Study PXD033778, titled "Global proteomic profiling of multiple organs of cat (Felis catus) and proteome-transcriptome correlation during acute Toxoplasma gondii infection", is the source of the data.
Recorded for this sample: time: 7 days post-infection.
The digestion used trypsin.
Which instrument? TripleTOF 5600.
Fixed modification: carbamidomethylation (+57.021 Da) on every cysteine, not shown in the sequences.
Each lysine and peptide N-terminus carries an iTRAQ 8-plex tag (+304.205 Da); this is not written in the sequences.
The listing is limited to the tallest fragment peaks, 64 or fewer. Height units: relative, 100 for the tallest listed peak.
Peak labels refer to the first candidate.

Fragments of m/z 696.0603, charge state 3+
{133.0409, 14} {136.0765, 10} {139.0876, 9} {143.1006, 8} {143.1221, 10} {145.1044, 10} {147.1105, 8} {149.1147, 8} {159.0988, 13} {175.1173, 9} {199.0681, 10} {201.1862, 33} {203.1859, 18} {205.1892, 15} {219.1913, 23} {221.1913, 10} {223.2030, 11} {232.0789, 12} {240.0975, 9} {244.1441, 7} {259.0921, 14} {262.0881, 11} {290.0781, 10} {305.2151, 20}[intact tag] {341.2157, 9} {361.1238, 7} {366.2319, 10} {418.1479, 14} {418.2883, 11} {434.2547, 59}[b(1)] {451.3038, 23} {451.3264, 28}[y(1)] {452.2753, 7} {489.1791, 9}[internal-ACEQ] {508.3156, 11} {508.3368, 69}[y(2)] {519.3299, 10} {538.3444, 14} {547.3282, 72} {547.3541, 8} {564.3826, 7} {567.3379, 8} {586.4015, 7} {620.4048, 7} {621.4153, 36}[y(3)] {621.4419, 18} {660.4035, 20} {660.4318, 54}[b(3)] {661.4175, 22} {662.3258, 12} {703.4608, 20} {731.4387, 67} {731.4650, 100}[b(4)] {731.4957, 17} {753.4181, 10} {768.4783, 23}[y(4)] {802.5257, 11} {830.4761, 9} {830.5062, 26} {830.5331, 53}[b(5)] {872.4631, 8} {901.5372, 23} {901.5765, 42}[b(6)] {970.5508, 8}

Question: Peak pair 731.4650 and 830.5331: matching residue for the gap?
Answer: Gap 99.0681: valine (V), residue mass 99.0684.

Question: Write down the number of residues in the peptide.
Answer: 13 residues in total.

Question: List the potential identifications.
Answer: ELLAVACEQFLGK
Certainty: very strong

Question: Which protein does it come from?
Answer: Flotillin (FLOT2, A0ABI8AMH0), residues 82 to 94.